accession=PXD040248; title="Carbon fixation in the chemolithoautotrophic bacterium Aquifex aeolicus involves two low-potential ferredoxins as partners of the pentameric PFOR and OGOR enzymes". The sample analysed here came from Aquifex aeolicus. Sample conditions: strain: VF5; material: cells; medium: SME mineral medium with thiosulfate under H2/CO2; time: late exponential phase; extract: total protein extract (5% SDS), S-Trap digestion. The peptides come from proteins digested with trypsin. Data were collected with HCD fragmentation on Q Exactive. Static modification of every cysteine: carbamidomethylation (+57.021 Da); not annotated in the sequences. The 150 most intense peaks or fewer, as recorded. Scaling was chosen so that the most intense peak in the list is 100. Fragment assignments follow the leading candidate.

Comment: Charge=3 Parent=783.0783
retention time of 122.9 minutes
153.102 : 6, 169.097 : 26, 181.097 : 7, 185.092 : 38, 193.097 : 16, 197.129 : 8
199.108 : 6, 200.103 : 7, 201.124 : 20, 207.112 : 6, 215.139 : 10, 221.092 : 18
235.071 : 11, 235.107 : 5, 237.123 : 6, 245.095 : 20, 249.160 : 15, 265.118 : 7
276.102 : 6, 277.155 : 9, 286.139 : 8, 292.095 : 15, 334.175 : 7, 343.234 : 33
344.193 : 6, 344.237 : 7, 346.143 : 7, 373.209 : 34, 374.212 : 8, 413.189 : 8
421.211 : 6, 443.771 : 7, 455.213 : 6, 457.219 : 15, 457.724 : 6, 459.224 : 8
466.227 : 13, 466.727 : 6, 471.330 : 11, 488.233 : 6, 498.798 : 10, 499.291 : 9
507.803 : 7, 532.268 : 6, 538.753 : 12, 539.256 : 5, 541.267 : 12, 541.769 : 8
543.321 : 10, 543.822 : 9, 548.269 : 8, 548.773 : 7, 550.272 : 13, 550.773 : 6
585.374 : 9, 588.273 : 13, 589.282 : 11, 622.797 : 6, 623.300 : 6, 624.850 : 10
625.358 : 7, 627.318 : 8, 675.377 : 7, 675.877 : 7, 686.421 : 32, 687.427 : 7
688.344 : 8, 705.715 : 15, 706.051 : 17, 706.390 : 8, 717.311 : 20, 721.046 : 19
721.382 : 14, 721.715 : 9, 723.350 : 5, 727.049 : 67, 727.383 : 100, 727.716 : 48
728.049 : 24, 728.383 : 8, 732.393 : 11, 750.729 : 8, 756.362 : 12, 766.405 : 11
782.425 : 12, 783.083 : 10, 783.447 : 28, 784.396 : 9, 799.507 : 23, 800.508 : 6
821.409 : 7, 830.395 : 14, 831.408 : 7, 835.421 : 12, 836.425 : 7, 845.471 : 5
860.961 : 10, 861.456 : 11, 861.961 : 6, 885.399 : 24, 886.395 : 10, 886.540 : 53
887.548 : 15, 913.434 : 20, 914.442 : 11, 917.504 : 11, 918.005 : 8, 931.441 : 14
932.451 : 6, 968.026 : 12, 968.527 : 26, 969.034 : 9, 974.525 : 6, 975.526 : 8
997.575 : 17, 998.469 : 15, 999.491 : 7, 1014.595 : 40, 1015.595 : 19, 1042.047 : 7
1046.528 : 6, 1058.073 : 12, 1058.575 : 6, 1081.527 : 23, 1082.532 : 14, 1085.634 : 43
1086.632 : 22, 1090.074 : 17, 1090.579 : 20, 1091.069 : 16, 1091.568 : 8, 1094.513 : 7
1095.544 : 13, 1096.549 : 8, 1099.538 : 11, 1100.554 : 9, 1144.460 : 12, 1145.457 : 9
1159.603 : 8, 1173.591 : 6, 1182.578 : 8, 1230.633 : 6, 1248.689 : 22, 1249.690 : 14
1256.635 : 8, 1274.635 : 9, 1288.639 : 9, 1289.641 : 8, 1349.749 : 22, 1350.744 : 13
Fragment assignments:
| m/z | ion |
|---|---|
| 343.234 | y3 +PVK |
| 471.330 | y4 +K |
| 585.374 | y5 +N |
| 686.421 | y6 +T |
| 799.507 | y7 +L |
| 886.540 | y8 +S |
| 443.771 | y8^2 |
| 1014.595 | y9 +Q |
| 507.803 | y9^2 |
| 1085.634 | y10 +A |
| 543.321 | y10^2 |
| 1248.689 | y11 +Y |
| 624.850 | y11^2 |
| 1349.749 | y12 +T |
| 675.377 | y12^2 |
| 860.961 | y15^2 +EEI |
| 917.504 | y16^2 +L |
| 968.026 | y17^2 +T |
| 1090.074 | y19^2 +PM(ox) |
| 727.049 | y19^3 |
| 750.729 | y20^3 +A |
| 169.097 | b2 +PA |
| 413.189 | b4 +PM(ox) |
| 627.318 | b6 +TL |
| 756.362 | b7 +E |
| 885.399 | b8 +E |
| 1099.538 | b10 +IT |
| 997.575 | y9-17 |
| 498.798 | y9-18^2 |
| 499.291 | y9-17^2 |
| 1058.073 | y19-64^2 |
| 821.409 | b8-64 |
| 1081.527 | b10-18 |
| 783.083 | parent^3 |
| 344.193 | int(TNK) |
| 346.143 | int(PM(ox)T) |
| 588.273 | int(PM(ox)TLE) |
| 717.311 | int(PM(ox)TLEE) |
| 344.237 | y3 M+1 |
| 543.822 | y10^2 M+1 |
| 625.358 | y11^2 M+1 |
| 675.877 | y12^2 M+1 |
| 687.427 | y6 M+1 |
| 727.383 | y19^3 M+1 |
| 727.716 | y19^3 M+2 |
| 728.049 | y19^3 M+3 |
| 800.508 | y7 M+1 |
| 861.456 | y15^2 M+1 |
| 861.961 | y15^2 M+2 |
| 886.395 | b8 M+1 |
| 887.548 | y8 M+1 |
| 918.005 | y16^2 M+1 |
| 968.527 | y17^2 M+1 |
| 969.034 | y17^2 M+2 |
| 1015.595 | y9 M+1 |
| 1058.575 | y19-64^2 M+1 |
| 1082.532 | b10-18 M+1 |
| 1086.632 | y10 M+1 |
| 1090.579 | y19^2 M+1 |
| 1249.690 | y11 M+1 |
| 1350.744 | y12 M+1 |
Assignment: PAPM(ox)TLEEITYAQSLTNKPVK (very strong)
Molecular formula: C104H171N25O34S | Matched intensity: 54% | Cleavages seen: 17 of 20 | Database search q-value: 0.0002 | Organism: Aquifex aeolicus | Measured neutral mass: 2346.213 Da